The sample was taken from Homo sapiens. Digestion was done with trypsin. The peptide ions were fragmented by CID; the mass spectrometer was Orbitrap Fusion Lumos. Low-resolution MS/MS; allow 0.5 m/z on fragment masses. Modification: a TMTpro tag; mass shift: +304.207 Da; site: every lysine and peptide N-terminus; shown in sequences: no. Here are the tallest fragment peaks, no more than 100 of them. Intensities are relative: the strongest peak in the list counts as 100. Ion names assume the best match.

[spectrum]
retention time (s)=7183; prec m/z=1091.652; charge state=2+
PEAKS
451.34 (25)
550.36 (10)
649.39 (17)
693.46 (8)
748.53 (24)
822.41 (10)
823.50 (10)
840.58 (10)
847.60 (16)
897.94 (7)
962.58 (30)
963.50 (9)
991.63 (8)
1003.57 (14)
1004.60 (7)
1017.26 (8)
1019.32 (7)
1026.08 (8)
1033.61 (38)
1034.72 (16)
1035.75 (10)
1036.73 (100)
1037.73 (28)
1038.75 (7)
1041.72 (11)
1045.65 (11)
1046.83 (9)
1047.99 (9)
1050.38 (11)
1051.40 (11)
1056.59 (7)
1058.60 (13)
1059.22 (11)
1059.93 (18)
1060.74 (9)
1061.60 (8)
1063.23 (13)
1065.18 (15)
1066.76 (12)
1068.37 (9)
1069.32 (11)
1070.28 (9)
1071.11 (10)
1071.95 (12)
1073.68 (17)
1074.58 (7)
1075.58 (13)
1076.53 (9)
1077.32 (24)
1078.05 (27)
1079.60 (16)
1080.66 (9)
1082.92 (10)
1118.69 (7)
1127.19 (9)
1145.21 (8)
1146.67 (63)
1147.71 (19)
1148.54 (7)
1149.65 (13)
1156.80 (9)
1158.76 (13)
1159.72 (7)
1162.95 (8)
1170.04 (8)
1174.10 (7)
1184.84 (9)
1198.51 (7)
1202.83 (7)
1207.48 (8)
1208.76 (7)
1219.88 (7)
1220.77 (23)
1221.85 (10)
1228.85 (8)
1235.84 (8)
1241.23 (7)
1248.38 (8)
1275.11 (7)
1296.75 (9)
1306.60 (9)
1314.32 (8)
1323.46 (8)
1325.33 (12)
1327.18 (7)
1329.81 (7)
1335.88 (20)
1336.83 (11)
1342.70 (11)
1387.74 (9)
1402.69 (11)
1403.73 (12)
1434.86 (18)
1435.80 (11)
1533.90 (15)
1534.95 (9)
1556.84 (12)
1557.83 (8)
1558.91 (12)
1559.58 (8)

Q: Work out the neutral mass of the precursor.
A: 2181.289 Da, found by subtracting 1.00728 from the m/z and multiplying the difference by 2.

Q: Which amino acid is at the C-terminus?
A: K, that is, lysine.

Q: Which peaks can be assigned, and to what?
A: 693.46 is y3; 840.58 is y4; 1036.73 is y6; 1149.65 is y7; 1220.77 is y8; 1335.88 is y9; 1434.86 is y10; 1533.90 is y11; 550.36 is b3; 649.39 is b4; 748.53 is b5; 847.60 is b6; 962.58 is b7; 1033.61 is b8; 1146.67 is b9; 823.50 is y4-NH3; 1202.83 is y8-H2O; 1118.69 is a9; 451.34 is y1 or a2; 1082.92 is prec-H2O^2+; 963.50 is b7 isotope; 1034.72 is b8 isotope; 1037.73 is y6 isotope; 1147.71 is b9 isotope; 1221.85 is y8 isotope; 1336.83 is y9 isotope; 1435.80 is y10 isotope; 1534.95 is y11 isotope

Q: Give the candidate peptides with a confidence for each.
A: SSAVVVDAIPVFLEK
Assignment confidence: very high
Close rivals: -

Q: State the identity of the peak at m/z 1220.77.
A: m/z 1220.77, ion y8, the last 8 residues (AIPVFLEK), charge 1+.

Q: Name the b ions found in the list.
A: b3, b4, b5, b6, b7, b8 and b9.

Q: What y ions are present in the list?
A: y3, y4, y6, y7, y8, y9, y10 and y11.

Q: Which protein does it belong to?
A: E3 ubiquitin-protein ligase TRIP12 (TRIP12, Q14669), residues 515 to 529.